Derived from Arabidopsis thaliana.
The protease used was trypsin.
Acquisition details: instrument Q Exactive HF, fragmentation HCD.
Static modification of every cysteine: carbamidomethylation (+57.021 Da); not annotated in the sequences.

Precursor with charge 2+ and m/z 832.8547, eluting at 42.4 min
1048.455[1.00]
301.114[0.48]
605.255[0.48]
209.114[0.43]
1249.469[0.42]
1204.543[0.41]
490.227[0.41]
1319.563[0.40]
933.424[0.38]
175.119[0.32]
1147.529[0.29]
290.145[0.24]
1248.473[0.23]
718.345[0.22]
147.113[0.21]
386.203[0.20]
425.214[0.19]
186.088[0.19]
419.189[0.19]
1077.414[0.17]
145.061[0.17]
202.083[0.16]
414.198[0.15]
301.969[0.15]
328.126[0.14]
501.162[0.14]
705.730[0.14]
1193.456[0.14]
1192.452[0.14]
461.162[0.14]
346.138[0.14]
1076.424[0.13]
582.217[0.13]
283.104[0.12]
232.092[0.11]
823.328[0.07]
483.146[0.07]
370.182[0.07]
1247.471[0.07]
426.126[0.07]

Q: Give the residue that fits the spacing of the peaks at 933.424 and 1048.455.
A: The residue mass of aspartate (D) is 115.027, which matches the gap of 115.031.

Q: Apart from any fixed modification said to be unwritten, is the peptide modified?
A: Yes (deamidation on N5).

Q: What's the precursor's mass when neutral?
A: 1663.695 Da, obtained as 2 × (m/z − 1.00728).

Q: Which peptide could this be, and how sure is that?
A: SGSNN(+0.98)GVDTNLDAEDR - very high

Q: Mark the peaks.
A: 175.12 [y1], 290.15 [y2], 419.19 [y3], 490.23 [y4], 605.26 [y5], 718.35 [y6], 933.42 [y8], 1048.46 [y9], 1147.53 [y10], 1204.54 [y11], 1319.56 [y12], 145.06 [b2], 232.09 [b3], 346.14 [b4], 461.16 [b5], 328.13 [b4-H2O], 501.16 [b6-NH3], 202.08 [int SN], 414.20 [int NLDA]

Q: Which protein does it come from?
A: Probable sucrose-phosphate synthase 2 (SPS2, Q9FY54), residues 713 to 728; it is shared, with other genes numbering 3.